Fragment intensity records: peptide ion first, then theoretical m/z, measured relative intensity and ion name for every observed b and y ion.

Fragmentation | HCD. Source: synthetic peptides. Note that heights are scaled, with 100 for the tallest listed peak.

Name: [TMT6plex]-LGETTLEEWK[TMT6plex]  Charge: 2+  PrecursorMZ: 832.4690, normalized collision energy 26
343.254: 96% "b1+"
376.276: 80% "y1+"
400.276: 20% "b2+"
529.318: 85% "b3+"
562.355: 100% "y2+"
630.366: 39% "b4+"
691.398: 59% "y3+"
731.414: 26% "b5+"
820.440: 41% "y4+"
844.498: 35% "b6+"
933.524: 33% "y5+"
973.540: 54% "b7+"
1034.572: 43% "y6+"
1102.583: 96% "b8+"
1135.620: 61% "y7+"
1288.662: 37% "b9+"
1321.684: 98% "y9+"

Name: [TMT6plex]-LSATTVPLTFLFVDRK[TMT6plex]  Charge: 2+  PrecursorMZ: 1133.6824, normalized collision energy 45
343.254: 83% "b1+"
376.276: 71% "y1+"
430.286: 100% "b2+"
501.323: 56% "b3+"
532.377: 75% "y2+"
602.371: 77% "b4+"
703.419: 67% "b5+"
802.487: 17% "b6+"
1464.878: 15% "y10+"

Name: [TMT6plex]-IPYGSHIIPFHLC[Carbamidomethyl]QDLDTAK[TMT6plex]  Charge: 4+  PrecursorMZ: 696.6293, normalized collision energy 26
343.254: 11% "b1+"
376.276: 59% "y1+"
442.745: 97% "b6++"
447.313: 55% "y2+"
497.949: 22% "b11+++"
499.287: 83% "b7++"
535.643: 11% "b12+++"
548.361: 61% "y3+"
555.829: 64% "b8++"
588.987: 21% "b13+++"
590.297: 12% "y8++"
631.673: 18% "b14+++"
663.387: 74% "y4+"
670.015: 100% "b15+++"
677.890: 22% "b10++"
679.698: 11% "y15+++"
707.710: 51% "b16+++"
708.708: 14% "y16+++"
746.052: 84% "b17+++"
747.424: 33% "b5+"
776.472: 25% "y5+"
779.735: 25% "b18+++"
802.961: 20% "b12++"
837.430: 59% "y12++"
891.498: 17% "y6+"
893.972: 47% "y13++"
950.514: 20% "y14++"
1004.519: 9% "b15++"
1019.557: 9% "y7+"

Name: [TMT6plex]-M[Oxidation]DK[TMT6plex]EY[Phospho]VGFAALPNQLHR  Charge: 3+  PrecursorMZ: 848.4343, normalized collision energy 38
175.119: 49% "y1+"
312.178: 14% "y2+"
377.206: 4% "b1+"
382.712: 12% "y6++"
425.262: 10% "y3+"
439.254: 2% "y7++"
489.770: 7% "b4++"
492.233: 10% "b2+"
553.320: 5% "y4+"
611.285: 12% "b5++"
660.819: 5% "b6++"
667.363: 8% "y5+"
689.330: 6% "b7++"
762.864: 8% "b8++"
764.416: 100% "y6+"
798.383: 16% "b9++"
833.901: 14% "b10++"
877.500: 21% "y7+"
890.443: 5% "b11++"
948.537: 26% "y8+"
1019.574: 22% "y9+"
1026.535: 10% "y15++"
1084.049: 3% "y16++"
1166.643: 9% "y10+"
1223.664: 27% "y11+"
1322.733: 7% "y12+"

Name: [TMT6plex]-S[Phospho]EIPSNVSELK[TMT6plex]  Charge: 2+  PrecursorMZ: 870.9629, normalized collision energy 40
376.276: 100% "y1+"
397.169: 23% "b1+"
489.360: 54% "y2+"
526.211: 15% "b2+"
551.819: 3% "y8++"
618.402: 20% "y3+"
639.295: 17% "b3+"
705.434: 41% "y4+"
804.503: 12% "y5+"
918.546: 9% "y6+"
1005.578: 8% "y7+"
1102.631: 56% "y8+"
1215.715: 7% "y9+"

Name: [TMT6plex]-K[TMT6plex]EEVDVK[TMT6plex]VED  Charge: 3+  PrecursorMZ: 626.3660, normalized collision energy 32
134.045: 1% "y1+"
263.087: 1% "y2+"
294.218: 10% "b1++"
358.739: 25% "b2++"
362.156: 2% "y3+"
423.260: 54% "b3++"
472.794: 13% "b4++"
530.308: 100% "b5++"
579.842: 15% "b6++"
587.428: 3% "b1+"
719.414: 13% "y4+"
758.471: 4% "b7++"
818.482: 20% "y5+"
845.513: 3% "b3+"
933.509: 9% "y6+"
944.582: 2% "b4+"
1032.578: 6% "y7+"
1059.609: 8% "b5+"
1158.677: 2% "b6+"
1161.620: 3% "y8+"

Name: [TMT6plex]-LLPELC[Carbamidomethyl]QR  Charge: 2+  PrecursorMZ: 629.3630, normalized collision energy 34
175.119: 30% "y1+"
303.178: 7% "y2+"
343.254: 98% "b1+"
401.697: 4% "y6++"
456.338: 100% "b2+"
458.239: 2% "y7++"
463.208: 3% "y3+"
553.391: 2% "b3+"
576.292: 38% "y4+"
682.434: 48% "b4+"
705.335: 3% "y5+"
795.518: 22% "b5+"
802.388: 76% "y6+"
915.472: 30% "y7+"
955.548: 9% "b6+"
1083.607: 5% "b7+"

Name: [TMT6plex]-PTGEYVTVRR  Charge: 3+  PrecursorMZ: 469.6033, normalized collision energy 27
175.119: 70% "y1+"
215.648: 4% "y3++"
266.172: 13% "y4++"
315.706: 14% "y5++"
331.220: 5% "y2+"
397.238: 97% "y6++"
428.271: 8% "b2+"
430.288: 11% "y3+"
485.292: 16% "b3+"
490.270: 6% "y8++"
531.336: 42% "y4+"
540.793: 4% "y9++"
614.335: 100% "b4+"
616.845: 46% "b9++"
630.405: 6% "y5+"
777.398: 47% "b5+"
793.468: 2% "y6+"
876.466: 7% "b6+"

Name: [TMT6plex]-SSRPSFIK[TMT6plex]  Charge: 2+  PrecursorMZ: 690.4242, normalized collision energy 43
317.202: 42% "b1+"
376.276: 100% "y1+"
404.234: 22% "b2+"
489.360: 27% "y2+"
532.327: 16% "y7++"
560.335: 59% "b3+"
636.428: 18% "y3+"
723.460: 9% "y4+"
744.420: 5% "b5+"
820.513: 79% "y5+"
891.489: 18% "b6+"
1004.573: 18% "b7+"

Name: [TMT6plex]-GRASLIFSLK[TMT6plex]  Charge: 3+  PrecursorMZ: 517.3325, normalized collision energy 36
222.150: 13% "b2++"
245.184: 2% "y2++"
257.669: 3% "b3++"
287.192: 8% "b1+"
301.185: 13% "b4++"
357.727: 28% "b5++"
362.234: 3% "y4++"
376.276: 82% "y1+"
414.269: 43% "b6++"
443.293: 2% "b2+"
487.803: 33% "b7++"
489.360: 47% "y2+"
531.319: 37% "b8++"
576.392: 100% "y3+"
587.861: 10% "b9++"
601.362: 3% "b4+"
714.446: 18% "b5+"
723.460: 90% "y4+"
827.530: 22% "b6+"
836.544: 15% "y5+"
949.628: 5% "y6+"
974.598: 8% "b7+"
1036.660: 3% "y7+"
1061.630: 8% "b8+"
1174.715: 7% "b9+"

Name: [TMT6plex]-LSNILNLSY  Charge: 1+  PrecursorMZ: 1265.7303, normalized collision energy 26
343.254: 8% "b1+"
430.286: 6% "b2+"
544.329: 19% "b3+"
657.413: 48% "b4+"
770.497: 60% "b5+"
884.540: 68% "b6+"
923.483: 1% "y8+"
997.624: 100% "b7+"
1084.656: 51% "b8+"

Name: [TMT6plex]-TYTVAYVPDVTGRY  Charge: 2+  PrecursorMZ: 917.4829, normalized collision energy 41
182.081: 4% "y1+"
331.218: 66% "b1+"
338.182: 6% "y2+"
395.204: 16% "y3+"
494.281: 33% "b2+"
496.251: 7% "y4+"
595.320: 100% "y5+"
694.397: 30% "b4+"
710.347: 2% "y6+"
765.434: 48% "b5+"
807.400: 12% "y7+"
826.946: 1% "b13++"
906.468: 6% "y8+"
928.498: 19% "b6+"
1027.566: 5% "b7+"
1069.531: 3% "y9+"
1140.568: 5% "y10+"
1239.646: 3% "b9+"
1340.684: 3% "y12+"